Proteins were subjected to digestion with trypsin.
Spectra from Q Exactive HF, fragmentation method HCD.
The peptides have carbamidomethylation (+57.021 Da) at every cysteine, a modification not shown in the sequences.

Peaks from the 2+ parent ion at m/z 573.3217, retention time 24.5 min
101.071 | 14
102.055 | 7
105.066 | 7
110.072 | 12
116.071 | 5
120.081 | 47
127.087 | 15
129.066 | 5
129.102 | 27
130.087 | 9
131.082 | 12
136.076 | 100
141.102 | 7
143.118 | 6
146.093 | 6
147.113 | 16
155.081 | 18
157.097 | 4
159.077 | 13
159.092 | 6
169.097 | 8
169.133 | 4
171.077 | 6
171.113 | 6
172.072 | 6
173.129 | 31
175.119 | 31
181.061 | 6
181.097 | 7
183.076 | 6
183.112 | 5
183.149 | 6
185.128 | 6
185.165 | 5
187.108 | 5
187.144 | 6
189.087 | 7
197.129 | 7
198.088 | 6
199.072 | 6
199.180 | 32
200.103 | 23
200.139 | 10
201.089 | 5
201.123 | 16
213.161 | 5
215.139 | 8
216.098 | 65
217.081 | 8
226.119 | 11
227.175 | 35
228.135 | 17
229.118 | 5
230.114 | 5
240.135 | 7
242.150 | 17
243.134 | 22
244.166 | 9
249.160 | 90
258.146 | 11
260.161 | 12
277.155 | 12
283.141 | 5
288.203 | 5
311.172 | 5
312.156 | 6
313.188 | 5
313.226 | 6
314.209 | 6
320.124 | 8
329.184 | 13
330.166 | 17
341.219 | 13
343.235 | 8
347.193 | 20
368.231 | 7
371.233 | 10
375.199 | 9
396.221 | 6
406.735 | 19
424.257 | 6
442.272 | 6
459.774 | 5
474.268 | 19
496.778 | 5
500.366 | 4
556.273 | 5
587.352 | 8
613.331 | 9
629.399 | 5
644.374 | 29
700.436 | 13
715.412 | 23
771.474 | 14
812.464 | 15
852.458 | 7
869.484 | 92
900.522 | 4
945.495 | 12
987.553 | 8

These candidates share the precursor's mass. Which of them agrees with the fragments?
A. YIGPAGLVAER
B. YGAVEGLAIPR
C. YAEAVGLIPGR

Candidate A: YIGPAGLVAER.

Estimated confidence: 0.99
What each peak is:
175.119	y1
375.199	y3
474.268	y4
587.352	y5
644.374	y6
715.412	y7
812.464	y8
406.735	y8^2+
869.484	y9
277.155	b2
852.458	y9-17
249.160	a2
226.119	int GPA
242.150	int AGL
283.141	int GPAG
341.219	int AGLV
102.055	imm. E
136.076	imm. Y